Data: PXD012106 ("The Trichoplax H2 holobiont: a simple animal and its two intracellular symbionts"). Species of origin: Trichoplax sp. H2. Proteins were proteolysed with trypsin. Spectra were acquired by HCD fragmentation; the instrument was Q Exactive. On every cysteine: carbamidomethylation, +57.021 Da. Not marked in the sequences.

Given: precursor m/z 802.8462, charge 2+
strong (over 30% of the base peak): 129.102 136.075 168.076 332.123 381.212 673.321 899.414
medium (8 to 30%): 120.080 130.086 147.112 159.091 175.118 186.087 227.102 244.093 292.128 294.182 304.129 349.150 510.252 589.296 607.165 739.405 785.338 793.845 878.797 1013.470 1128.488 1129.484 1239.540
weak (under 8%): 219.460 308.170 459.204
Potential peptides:
1) QGYQDNPEYESFK (high)
Formula: C71H97N17O26
Theoretical neutral mass: 1603.6791 Da
Mass error: -0.8 ppm
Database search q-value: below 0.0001
Measured neutral mass: 1603.678 Da
Order not fixed by the main ion series: Q1-G2, P7-E8
What each peak is: immonium F = 120.080, y1-H2O = 129.102, y1-NH3 = 130.086, immonium Y = 136.075, y1 = 147.112, b2-H2O = 168.076, b2 = 186.087, internal PE = 227.102, internal QD = 244.093, internal YQ = 292.128, y2 = 294.182, b3-NH3 = 332.123, b3 = 349.150, y3 = 381.212, b4-H2O = 459.204, y4 = 510.252, y5 = 673.321, y6-NH3 = 785.338, precursor-H2O^2 = 793.845, y7 = 899.414, y8 = 1013.470, y9 = 1128.488, y9 isotope = 1129.484